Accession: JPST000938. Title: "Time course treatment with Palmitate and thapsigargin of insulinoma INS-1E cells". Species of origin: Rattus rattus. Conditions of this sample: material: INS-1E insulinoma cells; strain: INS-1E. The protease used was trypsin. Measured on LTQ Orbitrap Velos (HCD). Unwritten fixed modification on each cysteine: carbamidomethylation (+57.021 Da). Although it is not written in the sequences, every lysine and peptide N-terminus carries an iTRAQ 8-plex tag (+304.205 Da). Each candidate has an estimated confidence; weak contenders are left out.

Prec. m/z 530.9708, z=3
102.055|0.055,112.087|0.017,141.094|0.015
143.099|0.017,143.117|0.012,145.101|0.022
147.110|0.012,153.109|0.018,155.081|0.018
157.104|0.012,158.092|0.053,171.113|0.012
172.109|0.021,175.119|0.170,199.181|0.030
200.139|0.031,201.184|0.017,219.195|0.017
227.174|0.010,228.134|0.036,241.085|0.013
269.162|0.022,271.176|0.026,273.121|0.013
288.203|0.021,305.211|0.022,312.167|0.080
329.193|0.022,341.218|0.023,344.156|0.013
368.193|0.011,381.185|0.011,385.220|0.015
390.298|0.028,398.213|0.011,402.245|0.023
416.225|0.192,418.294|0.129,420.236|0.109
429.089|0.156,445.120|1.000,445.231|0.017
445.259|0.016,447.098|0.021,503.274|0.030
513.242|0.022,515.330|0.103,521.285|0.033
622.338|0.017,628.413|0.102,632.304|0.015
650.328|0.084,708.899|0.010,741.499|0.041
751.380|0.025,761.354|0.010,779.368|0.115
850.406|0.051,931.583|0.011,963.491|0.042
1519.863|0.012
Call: DTEEALLINLR (firm)
Mods: only the fixed ones
Theoretical neutral mass: 1589.8931 Da
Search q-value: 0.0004
Neutral mass: 1589.891 Da
Peaks accounted for:
y1 175.119
y2 288.203
y3 402.245
y4 515.330
y5 628.413
y6 741.499
b1 420.236
b2 521.285
b3 650.328
b4 779.368
b5 850.406
b6 963.491
y1-NH3 158.092
y2-NH3 271.176
y3-NH3 385.220
b2-H2O 503.274
b4-H2O 761.354
a3 622.338
a4 751.380
internal LIN 341.218
imm E 102.055
imm R-NH3 112.087
cleaved tag 305.211